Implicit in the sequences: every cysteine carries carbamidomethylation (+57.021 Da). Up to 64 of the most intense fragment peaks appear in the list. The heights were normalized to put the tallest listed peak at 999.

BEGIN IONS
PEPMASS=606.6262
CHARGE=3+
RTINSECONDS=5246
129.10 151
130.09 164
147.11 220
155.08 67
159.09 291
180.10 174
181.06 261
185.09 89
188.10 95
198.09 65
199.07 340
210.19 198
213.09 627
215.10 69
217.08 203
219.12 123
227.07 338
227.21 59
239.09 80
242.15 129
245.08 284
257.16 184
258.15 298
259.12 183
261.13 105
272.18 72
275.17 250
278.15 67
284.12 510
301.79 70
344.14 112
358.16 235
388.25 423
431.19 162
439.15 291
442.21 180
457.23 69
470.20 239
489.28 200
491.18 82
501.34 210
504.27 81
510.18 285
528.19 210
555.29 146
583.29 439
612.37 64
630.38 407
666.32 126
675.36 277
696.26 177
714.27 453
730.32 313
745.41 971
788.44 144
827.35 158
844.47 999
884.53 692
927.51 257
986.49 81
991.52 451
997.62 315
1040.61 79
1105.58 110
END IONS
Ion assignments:
| m/z | ion |
|---|---|
| 147.11 | y1 |
| 275.17 | y2 |
| 388.25 | y3 |
| 501.34 | y4 |
| 630.38 | y5 |
| 745.41 | y6 |
| 844.47 | y7 |
| 991.52 | y8 |
| 245.08 | b2 |
| 528.19 | b5 |
| 714.27 | b6 |
| 129.10 | y1-H2O |
| 130.09 | y1-NH3 |
| 257.16 | y2-H2O |
| 258.15 | y2-NH3 |
| 612.37 | y5-H2O |
| 927.51 | y8-CH4SO |
| 227.07 | b2-H2O |
| 439.15 | b4-H2O |
| 510.18 | b5-H2O |
| 696.26 | b6-H2O |
| 217.08 | a2 |
| 185.09 | int. DP-CO |
| 213.09 | int. DP |
| 215.10 | int. VD |
| 242.15 | int. LQ |
| 261.13 | int. LM(ox) |
| 284.12 | int. PDA |
| 344.14 | int. VDE |
| 358.16 | int. DEI |
| 457.23 | int. VDEI |
| 470.20 | int. PDAW |
| 491.18 | int. M(ox)VDE |
| 583.29 | int. PDAWL |
| 730.32 | int. PDAWLM(ox) |
| 159.09 | Imm-W |
Peptide: EDPDAWLM(ox)VDEILQK
Assignment confidence: very high
Calculated monoisotopic mass: 1816.8553 Da; Precursor error: +0.8 ppm; Explained intensity: 70%; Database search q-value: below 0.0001; Protein: Importin N-terminal domain-containing protein (SMACR_02502, A0A8S8ZG42); Taxon: Sordaria macrospora; Precursor neutral mass: 1816.857 Da

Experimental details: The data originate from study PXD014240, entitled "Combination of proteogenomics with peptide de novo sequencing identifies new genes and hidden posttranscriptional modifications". The sample derives from Sordaria macrospora. Conditions of this sample: strain: R19027 (wild type); genotype: wild type; genome: PRJNA391581; material: mycelium; time: 7 days; medium: BMM liquid medium; method: trypsin digestion, pH 8. Digest: trypsin.